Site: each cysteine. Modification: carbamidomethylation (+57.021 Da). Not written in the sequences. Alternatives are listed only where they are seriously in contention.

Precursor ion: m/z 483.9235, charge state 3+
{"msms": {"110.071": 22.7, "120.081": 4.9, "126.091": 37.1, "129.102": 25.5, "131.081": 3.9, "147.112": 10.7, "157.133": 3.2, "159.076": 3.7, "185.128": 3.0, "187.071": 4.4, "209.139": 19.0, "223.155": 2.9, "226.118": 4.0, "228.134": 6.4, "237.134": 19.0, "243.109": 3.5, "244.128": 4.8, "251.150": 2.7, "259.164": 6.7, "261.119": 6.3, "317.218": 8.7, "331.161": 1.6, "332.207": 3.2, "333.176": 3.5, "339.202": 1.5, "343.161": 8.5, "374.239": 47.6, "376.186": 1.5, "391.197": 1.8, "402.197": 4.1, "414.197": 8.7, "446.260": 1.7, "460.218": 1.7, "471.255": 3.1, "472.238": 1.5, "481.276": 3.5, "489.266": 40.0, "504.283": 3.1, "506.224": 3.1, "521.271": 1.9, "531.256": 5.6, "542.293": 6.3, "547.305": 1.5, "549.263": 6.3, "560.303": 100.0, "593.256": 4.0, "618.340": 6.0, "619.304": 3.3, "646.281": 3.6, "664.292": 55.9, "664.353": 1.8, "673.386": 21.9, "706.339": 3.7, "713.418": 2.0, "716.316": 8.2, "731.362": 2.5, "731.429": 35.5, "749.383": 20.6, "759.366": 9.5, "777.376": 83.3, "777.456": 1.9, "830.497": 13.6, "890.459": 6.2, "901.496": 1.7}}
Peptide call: ASDKFDIIADGK(ac)K, 0.99
PTMs: acetylation on K12
Elemental formula: C64H104N16O22
Calculated mass: 1448.7511 Da
Backbone bonds with an ion: 10 of 12
Species: Mus musculus
Measured neutral mass: 1448.749 Da
Peak labels: y1 at 147.112, y2 at 317.218, y3 at 374.239, y4 at 489.266, y5 at 560.303, y6 at 673.386, y8 at 901.496, b2 at 159.076, b4 at 402.197, b5 at 549.263, b6 at 664.292, b7 at 777.376, b8 at 890.459, y1-H2O at 129.102, y4-H2O at 471.255, y4-NH3 at 472.238, y5-H2O at 542.293, b5-H2O at 531.256, b6-H2O at 646.281, b7-H2O at 759.366, a2 at 131.081, a5 at 521.271, a7 at 749.383, int(IA-CO) at 157.133, int(IA) at 185.128, int(AD) at 187.071, int(GK(ac)) at 228.134, int(DK) at 244.128, int(SDK) at 331.161, int(DGK(ac)) at 343.161, int(FDI) at 376.186, int(DKF) at 391.197, int(ADGK(ac)) at 414.197, int(KFDI) at 504.283, int(DKFD) at 506.224, imm. F at 120.081, imm. K(ac)-NH3 at 126.091
Further peaks fit a co-eluting peptide: HVLATLGEK [z=2] - b2 at 237.134, y3 at 333.176, y4 at 446.260, y5 at 547.305, y6 at 618.340, y7 at 731.429, y8 at 830.497

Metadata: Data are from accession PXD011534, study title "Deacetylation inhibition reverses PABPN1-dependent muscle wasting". The sample was sourced from Mus musculus. The sample: genotype: PABPN1 knockdown (shRNA); extract: acetyl-lysine peptide enrichment. The peptides result from digestion with trypsin. The mass spectrometer was Q Exactive.